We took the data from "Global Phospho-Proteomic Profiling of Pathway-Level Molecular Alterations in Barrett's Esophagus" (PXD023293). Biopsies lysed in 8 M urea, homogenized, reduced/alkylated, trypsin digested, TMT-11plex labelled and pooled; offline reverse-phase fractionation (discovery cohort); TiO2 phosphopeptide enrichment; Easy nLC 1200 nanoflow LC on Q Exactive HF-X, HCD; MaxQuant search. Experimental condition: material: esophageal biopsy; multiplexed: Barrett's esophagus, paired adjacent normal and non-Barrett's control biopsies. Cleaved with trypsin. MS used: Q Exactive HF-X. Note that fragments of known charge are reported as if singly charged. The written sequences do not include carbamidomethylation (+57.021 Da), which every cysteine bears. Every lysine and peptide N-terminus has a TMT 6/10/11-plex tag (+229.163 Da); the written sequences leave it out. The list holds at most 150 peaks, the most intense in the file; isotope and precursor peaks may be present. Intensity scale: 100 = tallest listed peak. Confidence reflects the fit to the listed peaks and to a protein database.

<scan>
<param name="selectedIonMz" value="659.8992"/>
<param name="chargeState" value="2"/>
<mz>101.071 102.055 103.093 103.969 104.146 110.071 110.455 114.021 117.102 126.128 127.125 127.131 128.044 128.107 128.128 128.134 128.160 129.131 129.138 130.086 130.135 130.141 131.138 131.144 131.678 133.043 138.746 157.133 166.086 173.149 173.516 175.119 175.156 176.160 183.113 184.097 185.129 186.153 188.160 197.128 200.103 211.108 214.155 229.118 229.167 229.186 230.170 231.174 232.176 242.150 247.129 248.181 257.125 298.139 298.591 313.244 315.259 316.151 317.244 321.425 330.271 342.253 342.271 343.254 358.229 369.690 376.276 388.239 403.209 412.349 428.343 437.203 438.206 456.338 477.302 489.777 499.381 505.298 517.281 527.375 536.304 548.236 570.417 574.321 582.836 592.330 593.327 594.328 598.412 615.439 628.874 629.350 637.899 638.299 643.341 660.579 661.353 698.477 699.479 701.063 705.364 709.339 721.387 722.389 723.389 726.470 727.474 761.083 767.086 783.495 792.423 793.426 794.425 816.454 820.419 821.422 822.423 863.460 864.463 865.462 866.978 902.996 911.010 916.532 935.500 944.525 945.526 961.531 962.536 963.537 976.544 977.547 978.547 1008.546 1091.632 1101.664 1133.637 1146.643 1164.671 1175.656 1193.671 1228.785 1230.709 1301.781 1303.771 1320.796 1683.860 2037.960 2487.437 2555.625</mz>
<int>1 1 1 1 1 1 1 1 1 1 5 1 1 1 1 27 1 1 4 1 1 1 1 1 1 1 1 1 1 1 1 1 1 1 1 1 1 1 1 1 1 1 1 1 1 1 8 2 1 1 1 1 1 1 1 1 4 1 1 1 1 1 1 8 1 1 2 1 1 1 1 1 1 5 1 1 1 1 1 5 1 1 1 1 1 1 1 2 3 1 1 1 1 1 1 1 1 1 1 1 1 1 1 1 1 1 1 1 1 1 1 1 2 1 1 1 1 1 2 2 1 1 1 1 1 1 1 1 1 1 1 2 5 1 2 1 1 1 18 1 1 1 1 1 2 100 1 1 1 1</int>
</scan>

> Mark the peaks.
128.134 tag reporter, 230.170 whole tag, 343.254 b1, 456.338 b2, 127.125 tag reporter, 527.375 b3, 129.138 tag reporter, 315.259 a1, 598.412 b4, 231.174 whole tag M+1, 376.276 y1, 593.327 y3, 128.128 tag reporter, 536.304 y2, 792.423 y5, 863.460 y6, 783.495 b6, 721.387 y4, 726.470 b5, 428.343 a2, 976.544 y7, 130.141 tag reporter, 127.131 tag reporter, 129.131 tag reporter, 131.138 tag reporter, 126.128 tag reporter, 499.381 a3, 232.176 whole tag M+2, 570.417 a4, 131.144 tag reporter, 698.477 a5, 130.135 tag reporter, 101.071 Imm-Q, 133.043 Imm-C(cam)

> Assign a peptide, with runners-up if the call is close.
ILAAQGCK
Confidence in the match: 99%